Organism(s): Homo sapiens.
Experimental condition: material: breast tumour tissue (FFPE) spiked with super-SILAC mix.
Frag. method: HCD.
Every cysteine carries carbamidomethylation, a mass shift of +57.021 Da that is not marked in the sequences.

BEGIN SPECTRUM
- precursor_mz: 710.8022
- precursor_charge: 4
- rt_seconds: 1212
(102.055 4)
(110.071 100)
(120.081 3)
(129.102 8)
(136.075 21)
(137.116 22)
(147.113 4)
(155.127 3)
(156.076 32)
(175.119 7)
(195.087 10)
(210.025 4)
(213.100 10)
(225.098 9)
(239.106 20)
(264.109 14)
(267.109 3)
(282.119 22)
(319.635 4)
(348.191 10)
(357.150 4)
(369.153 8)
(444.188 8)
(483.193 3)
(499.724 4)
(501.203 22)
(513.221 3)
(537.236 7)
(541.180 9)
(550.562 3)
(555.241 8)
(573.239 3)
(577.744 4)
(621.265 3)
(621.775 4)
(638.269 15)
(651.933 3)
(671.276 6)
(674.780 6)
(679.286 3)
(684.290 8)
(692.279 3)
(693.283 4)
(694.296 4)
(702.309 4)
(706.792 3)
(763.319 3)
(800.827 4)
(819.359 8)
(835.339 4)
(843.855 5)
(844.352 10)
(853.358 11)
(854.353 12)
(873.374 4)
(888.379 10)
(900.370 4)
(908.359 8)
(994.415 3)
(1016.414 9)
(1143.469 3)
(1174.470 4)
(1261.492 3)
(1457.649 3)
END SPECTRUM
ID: SGHSSVFGQ[+0.9840]HESGSGHSSAYSQHGSGSGH
Assignment confidence: 0.99
PTMs: deamidation on Q9; Formula: C115H162N40O46; Error: +8.1 ppm; Taxon: Homo sapiens; Observed mass: 2839.180 Da
Matched peaks:
156.08 → y1
213.10 → y2
357.15 → y4
444.19 → y5
501.20 → y6
638.27 → y7
319.64 → y7^2+
853.36 → y9
1016.41 → y10
1174.47 → y12
843.86 → y18^2+
908.36 → y19^2+
1143.47 → y23^2+
674.78 → y27^4+
282.12 → b3
369.15 → b4
702.31 → b7
888.38 → b9
513.22 → b10^2+
577.74 → b11^2+
621.27 → b12^2+
693.28 → b14^2+
994.42 → b20^2+
692.28 → b21^3+
195.09 → y2-18
483.19 → y6-18
835.34 → y9-18
763.32 → y16-17^2+
264.11 → b3-18
537.24 → b6-18
684.29 → b14-18^2+
225.10 → internal HS
267.11 → internal Q[+0.9840]H
102.06 → E immonium
110.07 → H immonium
120.08 → F immonium
136.08 → Y immonium
844.35 → y18^2+ isotope